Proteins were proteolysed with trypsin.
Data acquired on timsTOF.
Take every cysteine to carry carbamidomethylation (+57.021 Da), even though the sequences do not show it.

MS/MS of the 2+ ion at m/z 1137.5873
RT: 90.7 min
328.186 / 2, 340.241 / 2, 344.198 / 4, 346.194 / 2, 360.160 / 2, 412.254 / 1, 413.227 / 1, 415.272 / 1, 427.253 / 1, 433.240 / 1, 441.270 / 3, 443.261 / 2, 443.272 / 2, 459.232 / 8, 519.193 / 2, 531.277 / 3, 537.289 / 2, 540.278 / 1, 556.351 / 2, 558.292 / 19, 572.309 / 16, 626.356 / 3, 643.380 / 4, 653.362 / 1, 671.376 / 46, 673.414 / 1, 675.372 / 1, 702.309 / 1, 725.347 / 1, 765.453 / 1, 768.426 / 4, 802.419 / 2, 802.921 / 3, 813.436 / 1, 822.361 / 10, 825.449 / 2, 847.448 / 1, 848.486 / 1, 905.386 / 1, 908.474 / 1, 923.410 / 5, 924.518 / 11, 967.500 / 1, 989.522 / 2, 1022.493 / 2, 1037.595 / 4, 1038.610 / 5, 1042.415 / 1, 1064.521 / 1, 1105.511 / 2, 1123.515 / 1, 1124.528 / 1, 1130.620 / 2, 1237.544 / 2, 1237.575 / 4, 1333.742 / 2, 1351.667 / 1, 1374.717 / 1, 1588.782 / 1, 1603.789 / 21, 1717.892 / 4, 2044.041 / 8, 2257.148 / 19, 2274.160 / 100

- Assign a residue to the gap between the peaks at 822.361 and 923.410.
  gap=101.049; residue=threonine (T); residue mass=101.048

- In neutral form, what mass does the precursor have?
  2273.160 Da; that is (m/z − 1.00728) times 2.

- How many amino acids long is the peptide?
  Peptide length = 22 residues.

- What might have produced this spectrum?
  {"MVLVDLPGVINTVTSGM[Oxidation]APDTK": 0.99}

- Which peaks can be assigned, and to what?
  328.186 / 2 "int(LVD)", 340.241 / 2 "?", 344.198 / 4 "b3", 346.194 / 2 "?", 360.160 / 2 "?", 412.254 / 1 "?", 413.227 / 1 "?", 415.272 / 1 "a4", 427.253 / 1 "int(VLVD)", 433.240 / 1 "?", 441.270 / 3 "int(LVDL)", 443.261 / 2 "?", 443.272 / 2 "b4", 459.232 / 8 "?", 519.193 / 2 "?", 531.277 / 3 "y5", 537.289 / 2 "?", 540.278 / 1 "b5-H2O", 556.351 / 2 "?", 558.292 / 19 "b5", 572.309 / 16 "?", 626.356 / 3 "?", 643.380 / 4 "a6", 653.362 / 1 "b6-H2O", 671.376 / 46 "b6", 673.414 / 1 "?", 675.372 / 1 "?", 702.309 / 1 "?", 725.347 / 1 "?", 765.453 / 1 "?", 768.426 / 4 "b7", 802.419 / 2 "?", 802.921 / 3 "?", 813.436 / 1 "?", 822.361 / 10 "y8", 825.449 / 2 "b8", 847.448 / 1 "?", 848.486 / 1 "?", 905.386 / 1 "y9-H2O", 908.474 / 1 "?", 923.410 / 5 "y9", 924.518 / 11 "b9", 967.500 / 1 "?", 989.522 / 2 "?", 1022.493 / 2 "?", 1037.595 / 4 "b10", 1038.610 / 5 "?", 1042.415 / 1 "?", 1064.521 / 1 "?", 1105.511 / 2 "y11-H2O", 1123.515 / 1 "y11", 1124.528 / 1 "?", 1130.620 / 2 "?", 1237.544 / 2 "?", 1237.575 / 4 "y12", 1333.742 / 2 "b13-H2O", 1351.667 / 1 "?", 1374.717 / 1 "?", 1588.782 / 1 "?", 1603.789 / 21 "y16", 1717.892 / 4 "?", 2044.041 / 8 "y20", 2257.148 / 19 "?", 2274.160 / 100 "precursor"

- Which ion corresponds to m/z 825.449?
  The identity of the m/z 825.449 peak is b8: the first 8 residues (MVLVDLPG), charge 1+.

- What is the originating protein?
  Dynamin-like GTPase OPA1, mitochondrial (OPA1, A0A3Q1LJL3), residues 465 to 486.

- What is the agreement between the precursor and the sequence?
  Against the calculated m/z of 1137.5896, the error is -2.0 ppm.